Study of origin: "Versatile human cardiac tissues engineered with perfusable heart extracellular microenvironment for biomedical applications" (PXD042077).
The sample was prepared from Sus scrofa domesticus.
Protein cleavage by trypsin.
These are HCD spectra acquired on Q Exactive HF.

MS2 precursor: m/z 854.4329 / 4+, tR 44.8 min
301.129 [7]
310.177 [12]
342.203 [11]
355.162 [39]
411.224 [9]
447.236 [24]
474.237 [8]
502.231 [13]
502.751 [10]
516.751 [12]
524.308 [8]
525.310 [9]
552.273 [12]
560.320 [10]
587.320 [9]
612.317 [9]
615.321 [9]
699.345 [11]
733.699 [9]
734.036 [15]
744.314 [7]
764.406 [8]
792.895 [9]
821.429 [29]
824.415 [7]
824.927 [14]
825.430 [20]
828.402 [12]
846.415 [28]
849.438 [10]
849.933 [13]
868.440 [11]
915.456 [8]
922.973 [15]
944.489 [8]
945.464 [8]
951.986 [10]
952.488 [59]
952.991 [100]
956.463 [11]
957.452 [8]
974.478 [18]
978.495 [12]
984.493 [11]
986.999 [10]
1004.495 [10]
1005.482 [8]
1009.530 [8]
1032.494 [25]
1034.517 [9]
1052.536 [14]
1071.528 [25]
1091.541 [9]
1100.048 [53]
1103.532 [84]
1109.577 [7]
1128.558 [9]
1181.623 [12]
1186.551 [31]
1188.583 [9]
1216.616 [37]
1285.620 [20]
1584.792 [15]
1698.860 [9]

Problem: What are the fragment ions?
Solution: y2+ (310.177), y3+ (447.236), y4+ (560.320), y6+ (764.406), y7+ (821.429), y7++ (411.224), y8+ (984.493), y9+ (1071.528), y10+ (1186.551), y11+ (1285.620), y14+ (1584.792), y14++ (792.895), y15++ (849.438), y16++ (922.973), y17++ (986.999), y19++ (1100.048), y19+++ (733.699), b5+ (612.317), b6+ (699.345), b7+ (846.415), b8+ (1032.494), b8++ (516.751), b9+ (1103.532), b9++ (552.273), b10+ (1216.616), y17-NH3++ (978.495), y19-NH3++ (1091.541), b7-H2O+ (828.402), a8+ (1004.495), parent-H2O++++ (849.933), internal HY (301.129), internal PEQ (355.162), internal PEQF (502.231), y19+++ 13C (734.036)

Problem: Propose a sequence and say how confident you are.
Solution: FLVHDSFWALPEQFLGNKVDSYGGFLHYK
Certainty: 0.99
Close rivals: none found

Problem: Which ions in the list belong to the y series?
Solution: y2, y3, y4, y6, y7, y8, y9, y10, y11, y14, y15, y16, y17 and y19.

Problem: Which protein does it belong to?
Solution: Basement membrane-specific heparan sulfate proteoglycan core protein (A0A481BCW8), residues 592 to 620; it is shared, with other genes numbering 14.

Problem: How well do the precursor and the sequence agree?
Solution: From the calculated m/z, 854.4291, an error of +4.4 ppm follows.

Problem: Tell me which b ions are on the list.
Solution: b5, b6, b7, b8, b9 and b10.